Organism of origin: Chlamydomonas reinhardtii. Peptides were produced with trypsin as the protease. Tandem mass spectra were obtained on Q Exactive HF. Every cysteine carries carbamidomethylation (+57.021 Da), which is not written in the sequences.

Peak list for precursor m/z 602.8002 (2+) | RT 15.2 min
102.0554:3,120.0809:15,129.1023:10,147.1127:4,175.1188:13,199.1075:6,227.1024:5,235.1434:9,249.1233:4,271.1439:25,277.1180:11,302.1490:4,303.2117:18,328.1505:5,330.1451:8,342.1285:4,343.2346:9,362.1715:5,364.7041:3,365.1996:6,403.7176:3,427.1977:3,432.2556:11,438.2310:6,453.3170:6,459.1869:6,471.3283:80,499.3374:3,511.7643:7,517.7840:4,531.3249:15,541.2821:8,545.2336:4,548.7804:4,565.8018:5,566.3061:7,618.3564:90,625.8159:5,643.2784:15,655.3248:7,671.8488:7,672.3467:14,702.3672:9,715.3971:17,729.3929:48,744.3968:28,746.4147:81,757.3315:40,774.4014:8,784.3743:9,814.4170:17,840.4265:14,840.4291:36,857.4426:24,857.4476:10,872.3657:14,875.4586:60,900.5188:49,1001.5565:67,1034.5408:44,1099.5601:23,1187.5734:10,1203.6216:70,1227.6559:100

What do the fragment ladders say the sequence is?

From precursor m/z 602.8002 and charge 2+, the neutral mass comes to 1203.586 Da.

Beginning at water plus a proton (19.018), read the y ions from the C-terminus:
y1 175.1188: +156.1010 = R
y2 303.2117: +128.0929 = K
y3 432.2556: +129.0439 = E
y4 531.3249: +99.0693 = V
y5 618.3564: +87.0315 = S
y6 746.4147: +128.0583 = Q
y7 875.4586: +129.0439 = E
Subtracting the last y ion from MH+: 329.13 = an unassigned stretch

b ladder (N-terminus first), start = proton (1.007):
b? 330.1451: +329.1378 = an unassigned stretch
b? 459.1869: +129.0418 = E

So far the sequence reads [329.1378]EQSVEKR, with masses in place of the unread parts.

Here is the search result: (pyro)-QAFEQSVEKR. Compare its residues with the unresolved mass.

329.1378: (pyro)-QAF, 329.138 by calculation
The peptide's calculated mass is 1203.588 Da.

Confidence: firm, 99%
Ions assigned:
  102.0554 imm. E
  120.0809 imm. F
  175.1188 y1
  302.1490 a3
  303.2117 y2
  330.1451 b3
  364.7041 y6-H2O 2+
  365.1996 y6-NH3 2+
  432.2556 y3
  438.2310 y7 2+
  459.1869 b4
  511.7643 y8 2+
  531.3249 y4
  618.3564 y5
  729.3929 y6-NH3
  746.4147 y6
  857.4476 y7-H2O
  875.4586 y7